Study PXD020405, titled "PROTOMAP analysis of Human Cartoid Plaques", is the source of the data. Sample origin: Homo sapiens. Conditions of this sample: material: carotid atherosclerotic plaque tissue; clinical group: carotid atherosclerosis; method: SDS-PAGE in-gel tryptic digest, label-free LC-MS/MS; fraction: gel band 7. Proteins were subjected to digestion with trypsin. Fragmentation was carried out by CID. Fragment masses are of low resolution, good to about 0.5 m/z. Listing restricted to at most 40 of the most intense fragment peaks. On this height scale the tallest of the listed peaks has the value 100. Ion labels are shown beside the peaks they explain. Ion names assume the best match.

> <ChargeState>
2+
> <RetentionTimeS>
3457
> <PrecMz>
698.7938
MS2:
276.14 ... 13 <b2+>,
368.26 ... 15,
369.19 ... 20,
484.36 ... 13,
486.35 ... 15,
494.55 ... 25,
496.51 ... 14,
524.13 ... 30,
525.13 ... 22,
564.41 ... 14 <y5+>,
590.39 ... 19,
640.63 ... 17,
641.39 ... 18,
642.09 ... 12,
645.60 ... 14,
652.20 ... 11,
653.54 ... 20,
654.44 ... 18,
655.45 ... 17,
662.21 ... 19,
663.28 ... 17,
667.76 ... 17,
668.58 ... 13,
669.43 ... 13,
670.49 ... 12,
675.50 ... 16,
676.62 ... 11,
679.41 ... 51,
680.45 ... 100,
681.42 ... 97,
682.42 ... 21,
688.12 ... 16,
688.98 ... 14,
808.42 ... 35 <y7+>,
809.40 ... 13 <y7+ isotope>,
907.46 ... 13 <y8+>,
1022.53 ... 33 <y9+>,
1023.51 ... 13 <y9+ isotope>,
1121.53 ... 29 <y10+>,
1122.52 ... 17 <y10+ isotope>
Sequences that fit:
* TC(+71.04)VDVDEC(+57.02)ATGR - toss-up, 40%